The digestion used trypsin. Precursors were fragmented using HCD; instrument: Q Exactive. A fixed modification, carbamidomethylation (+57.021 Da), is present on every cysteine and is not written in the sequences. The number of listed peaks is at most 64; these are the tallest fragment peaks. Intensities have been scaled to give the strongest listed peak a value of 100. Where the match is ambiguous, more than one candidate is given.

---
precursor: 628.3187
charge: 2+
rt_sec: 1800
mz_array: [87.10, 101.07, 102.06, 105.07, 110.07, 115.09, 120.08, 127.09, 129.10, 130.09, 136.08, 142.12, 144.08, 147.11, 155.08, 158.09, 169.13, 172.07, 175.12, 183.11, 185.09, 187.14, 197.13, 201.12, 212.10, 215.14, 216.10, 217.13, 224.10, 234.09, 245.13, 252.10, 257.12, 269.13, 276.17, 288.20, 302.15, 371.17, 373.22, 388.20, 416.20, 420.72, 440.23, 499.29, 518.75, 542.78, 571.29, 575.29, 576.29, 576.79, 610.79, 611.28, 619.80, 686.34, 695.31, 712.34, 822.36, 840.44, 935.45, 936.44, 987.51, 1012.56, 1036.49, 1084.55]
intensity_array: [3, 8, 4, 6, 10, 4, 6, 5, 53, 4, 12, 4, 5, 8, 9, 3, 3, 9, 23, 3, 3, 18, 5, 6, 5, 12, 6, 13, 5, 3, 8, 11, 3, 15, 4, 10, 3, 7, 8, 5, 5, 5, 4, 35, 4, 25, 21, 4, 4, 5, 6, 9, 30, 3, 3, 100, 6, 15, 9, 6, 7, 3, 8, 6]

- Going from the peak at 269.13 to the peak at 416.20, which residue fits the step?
  A difference of 147.07 is observed; it matches phenylalanine (F), residue mass 147.07.

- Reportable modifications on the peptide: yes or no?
  No reportable modification.

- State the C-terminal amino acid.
  That is arginine (R).

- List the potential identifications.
  NGPFKPNYYR
Probability: 0.99
Alternatives: nothing close

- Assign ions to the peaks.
  120.08 immonium F
127.09 GP-28 internal
136.08 immonium Y
144.08 a2
155.08 GP internal
158.09 y1-17
172.07 b2
175.12 y1
212.10 PN internal
217.13 PF-28 internal
245.13 PF internal
252.10 b3-17
269.13 b3
276.17 FK internal
302.15 GPF internal
373.22 PFK internal
388.20 a4
416.20 b4
420.72 y6^2+
542.78 y8^2+
571.29 y9^2+
619.80 precursor-17^2+
695.31 y5-17
712.34 y5
840.44 y6
987.51 y7
1084.55 y8